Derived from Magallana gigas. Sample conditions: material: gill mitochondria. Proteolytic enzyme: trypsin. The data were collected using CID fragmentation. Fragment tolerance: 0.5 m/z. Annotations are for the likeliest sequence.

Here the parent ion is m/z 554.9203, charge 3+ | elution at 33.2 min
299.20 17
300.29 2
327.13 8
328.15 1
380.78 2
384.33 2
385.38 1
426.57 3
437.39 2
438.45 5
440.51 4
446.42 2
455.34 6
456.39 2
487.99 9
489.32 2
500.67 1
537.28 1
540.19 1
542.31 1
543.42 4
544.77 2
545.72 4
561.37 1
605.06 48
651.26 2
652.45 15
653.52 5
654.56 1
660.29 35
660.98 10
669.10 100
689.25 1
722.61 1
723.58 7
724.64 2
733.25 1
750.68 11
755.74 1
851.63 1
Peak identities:
y6^2 380.78
y7^2 438.45
y8^2 487.99
y10^2 605.06
y11^2 669.10
y12^2 750.68
b2 327.13
b3 455.34
b3-H2O 437.39
a2 299.20
b3+i 456.39
Candidate sequences:
  YYQSFVDRDNAER (0.99)
Formula: C72H103N21O25
Theoretical neutral mass: 1661.7434 Da
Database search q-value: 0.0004
Observed mass: 1661.739 Da
Stretches of unproven order: S4-F5, R8-R13